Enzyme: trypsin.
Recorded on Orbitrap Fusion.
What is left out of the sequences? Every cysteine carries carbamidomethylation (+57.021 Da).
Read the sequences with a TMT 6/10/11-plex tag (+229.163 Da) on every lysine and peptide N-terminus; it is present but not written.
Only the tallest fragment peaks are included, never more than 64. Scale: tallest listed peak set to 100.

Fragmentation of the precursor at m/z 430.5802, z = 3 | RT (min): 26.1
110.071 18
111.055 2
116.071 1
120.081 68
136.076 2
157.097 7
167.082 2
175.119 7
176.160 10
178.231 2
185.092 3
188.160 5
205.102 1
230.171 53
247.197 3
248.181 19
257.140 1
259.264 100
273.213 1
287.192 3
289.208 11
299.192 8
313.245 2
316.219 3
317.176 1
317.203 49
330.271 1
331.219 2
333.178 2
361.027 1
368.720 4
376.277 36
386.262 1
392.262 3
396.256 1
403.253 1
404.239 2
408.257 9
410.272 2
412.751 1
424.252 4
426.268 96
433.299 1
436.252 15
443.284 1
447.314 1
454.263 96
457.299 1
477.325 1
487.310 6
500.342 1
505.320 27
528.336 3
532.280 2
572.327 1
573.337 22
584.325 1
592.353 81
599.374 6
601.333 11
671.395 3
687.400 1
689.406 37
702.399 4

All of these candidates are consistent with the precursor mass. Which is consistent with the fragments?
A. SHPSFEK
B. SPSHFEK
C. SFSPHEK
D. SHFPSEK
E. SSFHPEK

D, that is, SHFPSEK.

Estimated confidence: 99%
Assigned peaks: {"454.26": "b2", "426.27": "a2", "592.35": "y3", "120.08": "imm F", "230.17": "tag ion", "317.20": "b1", "689.41": "y4", "376.28": "y1", "505.32": "y2", "573.34": "a3", "110.07": "imm H", "436.25": "b2-H2O", "601.33": "b3", "289.21": "a1", "157.10": "internal PS-CO", "487.31": "y2-H2O", "185.09": "internal PS", "671.40": "y4-H2O", "167.08": "internal PS-H2O"}